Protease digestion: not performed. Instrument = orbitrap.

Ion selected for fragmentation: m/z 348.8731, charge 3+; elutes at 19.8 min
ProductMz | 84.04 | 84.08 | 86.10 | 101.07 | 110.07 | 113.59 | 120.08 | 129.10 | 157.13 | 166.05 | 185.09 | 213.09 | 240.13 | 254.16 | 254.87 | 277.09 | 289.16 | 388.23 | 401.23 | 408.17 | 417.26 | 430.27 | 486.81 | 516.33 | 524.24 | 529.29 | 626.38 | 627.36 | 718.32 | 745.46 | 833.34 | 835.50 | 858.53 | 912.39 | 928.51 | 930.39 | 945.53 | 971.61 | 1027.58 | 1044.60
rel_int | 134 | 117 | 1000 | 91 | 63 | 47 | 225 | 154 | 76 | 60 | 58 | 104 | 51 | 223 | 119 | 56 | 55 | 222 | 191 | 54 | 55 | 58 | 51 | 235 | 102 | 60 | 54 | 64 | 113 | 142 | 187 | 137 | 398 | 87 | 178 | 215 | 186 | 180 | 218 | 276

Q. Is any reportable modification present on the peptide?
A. No.

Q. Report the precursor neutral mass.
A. 1043.597 Da = 3 × (m/z − 1.00728).

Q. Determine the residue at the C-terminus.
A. Valine (V).

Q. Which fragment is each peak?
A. 388.23 y3 +NRV, 516.33 y4 +K, 254.16 b2 +RP, 401.23 b3 +F, 529.29 b4 +Q, 627.36 y5-NH3, 1044.60 parent, 84.04 imm Q-NH3, 84.08 imm K-NH3, 101.07 imm Q, 120.08 imm F

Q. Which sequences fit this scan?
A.
* RPFQKNRV, probability 0.99
Likely co-fragmented peptide: IPDGHTKEM(+15.99) [z=3] - 166.05 y1, 524.24 y4, 718.32 y6, 833.34 y7, 930.39 y8